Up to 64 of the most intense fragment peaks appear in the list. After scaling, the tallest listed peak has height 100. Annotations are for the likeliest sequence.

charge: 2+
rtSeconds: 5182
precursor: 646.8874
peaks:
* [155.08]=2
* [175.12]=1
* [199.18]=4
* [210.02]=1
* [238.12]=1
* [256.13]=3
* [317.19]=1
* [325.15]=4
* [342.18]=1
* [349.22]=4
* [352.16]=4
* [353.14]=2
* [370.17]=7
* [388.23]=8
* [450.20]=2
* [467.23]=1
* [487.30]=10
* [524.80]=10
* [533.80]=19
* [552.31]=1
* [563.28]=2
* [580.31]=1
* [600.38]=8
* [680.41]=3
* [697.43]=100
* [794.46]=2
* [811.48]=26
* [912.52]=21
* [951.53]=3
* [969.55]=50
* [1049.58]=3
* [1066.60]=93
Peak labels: y1 +R 175.12, y3 +AA 317.19, y4 +A 388.23, y5 +V 487.30, y6 +L 600.38, y7 +P 697.43, y7(2+) 349.22, y8 +N 811.48, y9 +T 912.52, y10 +G 969.55, y11 +P 1066.60, y11(2+) 533.80, y7-17 680.41, y10-18 951.53, y11-17 1049.58, y11-18(2+) 524.80, a2 199.18, int PG 155.08, int PGT-18 238.12, int PGT 256.13, int PGTN 370.17, int PGTNP 467.23, int PGTNPL 580.31
Ranking:
* LLPGTNPLVAAAR (99%)
Mods: none; Molecular formula: C58H101N17O16; Theoretical neutral mass: 1291.7612 Da; Precursor error: -0.8 ppm; Protein's organism: Chlamydomonas reinhardtii; Precursor neutral mass: 1291.760 Da; Residues whose order the peaks leave open: none

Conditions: Sample species: Chlamydomonas reinhardtii. Sample details: material: isolated lipid droplets; treatment: nitrogen starvation; genotype: abhd1-1 knockout. The digestion used trypsin. Spectra were acquired on Q Exactive HF.